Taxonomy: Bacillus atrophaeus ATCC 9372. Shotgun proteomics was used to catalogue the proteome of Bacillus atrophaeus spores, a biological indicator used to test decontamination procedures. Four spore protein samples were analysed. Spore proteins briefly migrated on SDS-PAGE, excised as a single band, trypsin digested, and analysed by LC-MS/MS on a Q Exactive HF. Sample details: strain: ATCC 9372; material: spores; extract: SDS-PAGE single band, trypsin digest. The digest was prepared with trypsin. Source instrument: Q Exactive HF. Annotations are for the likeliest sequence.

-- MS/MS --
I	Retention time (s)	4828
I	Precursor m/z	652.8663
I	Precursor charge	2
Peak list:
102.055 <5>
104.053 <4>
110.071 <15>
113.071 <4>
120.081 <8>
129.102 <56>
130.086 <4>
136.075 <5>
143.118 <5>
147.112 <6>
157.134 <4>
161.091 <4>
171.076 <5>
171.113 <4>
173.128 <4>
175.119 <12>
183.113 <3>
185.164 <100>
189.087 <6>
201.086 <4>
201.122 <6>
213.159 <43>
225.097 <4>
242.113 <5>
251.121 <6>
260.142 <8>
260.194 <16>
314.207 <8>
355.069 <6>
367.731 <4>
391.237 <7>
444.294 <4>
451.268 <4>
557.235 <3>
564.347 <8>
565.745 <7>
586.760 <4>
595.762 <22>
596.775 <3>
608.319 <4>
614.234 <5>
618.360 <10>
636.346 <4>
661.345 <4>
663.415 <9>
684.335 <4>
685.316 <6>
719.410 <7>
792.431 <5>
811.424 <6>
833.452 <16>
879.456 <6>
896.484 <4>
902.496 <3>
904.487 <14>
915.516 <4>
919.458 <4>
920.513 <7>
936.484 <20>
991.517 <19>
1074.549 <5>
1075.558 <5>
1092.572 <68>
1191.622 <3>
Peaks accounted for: 260.194 y2 +KI, 391.237 y3 +M, 618.360 y6 +GGI, 719.410 y7 +T, 833.452 y8 +N, 904.487 y9 +A, 991.517 y10 +S, 1092.572 y11 +T, 1191.622 y12 +V, 213.159 b2 +LV, 314.207 b3 +T, 1074.549 y11-H2O, 1075.558 y11-NH3, 896.484 b10-H2O, 185.164 a2, 143.118 int(GI-CO), 161.091 int(TS-CO), 171.076 int(TS-H2O), 171.113 int(GI), 173.128 int(VT-CO), 183.113 int(VT-H2O), 189.087 int(TS), 201.122 int(VT), 260.142 int(MK), 104.053 immonium M
Peptide: LVTSANTGGIMKI - 99%
Mass error: +0.8 ppm
Explained intensity: 56%
Bonds covered: 9 of 12
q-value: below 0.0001
Observed mass: 1303.718 Da
Probable co-eluting peptide: HSIIIVAEGVGSGVEFGKR, 3+, precursor 652.36. Ions: 175.119 y1, 225.097 b2, 451.268 b4, 564.347 b5, 636.346 y5, 663.415 b6, 792.431 y7, 920.513 b9, 936.484 y9